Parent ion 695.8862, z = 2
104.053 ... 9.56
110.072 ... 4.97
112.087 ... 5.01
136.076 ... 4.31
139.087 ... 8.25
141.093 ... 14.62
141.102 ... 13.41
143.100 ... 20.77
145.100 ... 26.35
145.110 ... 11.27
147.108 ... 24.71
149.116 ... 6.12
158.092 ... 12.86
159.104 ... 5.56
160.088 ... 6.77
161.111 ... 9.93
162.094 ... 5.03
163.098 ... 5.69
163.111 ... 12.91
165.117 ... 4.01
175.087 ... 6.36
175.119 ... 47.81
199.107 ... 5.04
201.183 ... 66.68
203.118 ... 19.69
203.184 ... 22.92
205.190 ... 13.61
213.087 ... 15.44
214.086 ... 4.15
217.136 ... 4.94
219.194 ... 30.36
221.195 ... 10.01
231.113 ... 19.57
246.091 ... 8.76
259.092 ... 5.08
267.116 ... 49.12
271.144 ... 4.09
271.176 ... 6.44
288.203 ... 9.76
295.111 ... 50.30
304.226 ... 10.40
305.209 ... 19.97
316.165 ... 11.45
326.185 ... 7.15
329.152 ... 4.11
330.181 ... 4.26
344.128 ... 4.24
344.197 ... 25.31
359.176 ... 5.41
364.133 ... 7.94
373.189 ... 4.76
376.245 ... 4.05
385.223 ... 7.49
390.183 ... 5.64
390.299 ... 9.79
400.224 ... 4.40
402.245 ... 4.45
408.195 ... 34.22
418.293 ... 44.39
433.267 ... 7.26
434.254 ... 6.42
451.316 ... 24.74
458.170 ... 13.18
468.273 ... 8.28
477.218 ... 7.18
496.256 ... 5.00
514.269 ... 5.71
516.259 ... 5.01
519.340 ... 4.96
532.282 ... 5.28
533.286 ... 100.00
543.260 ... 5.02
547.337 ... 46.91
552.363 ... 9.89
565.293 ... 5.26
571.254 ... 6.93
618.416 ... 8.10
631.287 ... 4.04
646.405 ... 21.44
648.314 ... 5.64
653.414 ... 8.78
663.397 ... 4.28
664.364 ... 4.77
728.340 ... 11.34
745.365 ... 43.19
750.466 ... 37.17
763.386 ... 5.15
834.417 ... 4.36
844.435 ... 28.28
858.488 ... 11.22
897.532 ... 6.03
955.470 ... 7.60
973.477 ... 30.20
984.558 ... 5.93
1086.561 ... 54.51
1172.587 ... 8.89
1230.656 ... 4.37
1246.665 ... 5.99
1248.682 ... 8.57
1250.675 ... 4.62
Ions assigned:
104.05,imm(M)
112.09,imm(R-NH3)
158.09,y1-NH3
175.12,y1
271.18,y2-NH3
288.20,y2
344.13,int. PDM
359.18,int. MNI
373.19,y6(2+)
385.22,y3-NH3
390.30,a1
402.25,y3
418.29,b1
458.17,int. PDMN
516.26,y4-NH3
519.34,a2
533.29,y4
547.34,b2
571.25,int. PDMNI
618.42,a3
631.29,y5-NH3
646.41,b3
648.31,y5
728.34,y6-NH3
745.37,y6
844.44,y7
858.49,b5
955.47,y8-H2O
973.48,y8
Best match: (+304.21)-LEVPDMNIR (high)
Molecular formula: C53[13C]7H103N16[15N]O18S
Error: -1.0 ppm
Explained intensity: 36%

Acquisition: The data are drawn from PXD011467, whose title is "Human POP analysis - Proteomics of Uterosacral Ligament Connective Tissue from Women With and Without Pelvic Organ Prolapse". The sample was obtained from Homo sapiens. Sample conditions: material: uterosacral ligament connective tissue. Enzymatic digestion was performed using trypsin. The instrument in this experiment was Q Exactive.